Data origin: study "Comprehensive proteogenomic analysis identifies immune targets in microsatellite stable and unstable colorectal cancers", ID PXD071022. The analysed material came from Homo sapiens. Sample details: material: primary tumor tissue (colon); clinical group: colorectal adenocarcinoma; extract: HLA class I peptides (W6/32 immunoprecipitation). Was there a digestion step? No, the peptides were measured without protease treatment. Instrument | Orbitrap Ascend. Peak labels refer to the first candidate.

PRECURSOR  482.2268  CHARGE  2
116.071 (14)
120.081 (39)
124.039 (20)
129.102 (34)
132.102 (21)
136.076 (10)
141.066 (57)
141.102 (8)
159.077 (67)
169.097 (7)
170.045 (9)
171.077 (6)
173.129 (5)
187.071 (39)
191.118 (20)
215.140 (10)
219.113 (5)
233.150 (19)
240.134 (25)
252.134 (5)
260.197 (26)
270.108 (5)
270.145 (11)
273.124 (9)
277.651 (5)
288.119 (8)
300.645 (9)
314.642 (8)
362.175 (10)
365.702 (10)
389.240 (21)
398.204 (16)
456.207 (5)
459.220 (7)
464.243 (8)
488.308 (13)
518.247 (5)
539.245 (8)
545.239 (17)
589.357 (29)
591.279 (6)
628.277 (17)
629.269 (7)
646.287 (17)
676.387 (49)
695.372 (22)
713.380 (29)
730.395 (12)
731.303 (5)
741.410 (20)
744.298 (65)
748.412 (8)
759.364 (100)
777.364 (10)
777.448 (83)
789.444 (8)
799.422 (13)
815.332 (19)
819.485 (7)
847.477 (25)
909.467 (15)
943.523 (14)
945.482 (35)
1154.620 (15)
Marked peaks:
mz,ion
132.102,y1
159.077,a2
187.071,b2
215.140,y2-H2O
233.150,y2
252.134,internal PAT-H2O
270.145,internal PAT
362.175,y3-H2O
398.204,internal PATQ
456.207,b5
545.239,internal PATQM[Oxidation]
591.279,y5-H2O
646.287,internal PATQM[Oxidation]T
713.380,y7-CH4SO
731.303,b7
759.364,y7-H2O
815.332,b8-NH3
First choice: GEPATQM[Oxidation]TL (0.98)
PTMs: oxidation on M7
Formula: C39H66N10O16S
Monoisotopic mass: 962.4379 Da
Share of listed intensity explained: 32%
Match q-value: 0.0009
Protein match: DNA-directed RNA polymerase II subunit RPB1 (POLR2A, P24928)
Position in protein: 1096-1104
Species: Homo sapiens
Further peaks fit a co-eluting peptide: GETSTVEKL (2+, m/z 482.25): y2 260.197, b3 288.119, y3 389.240, y4 488.308, y5 589.357, y6 676.387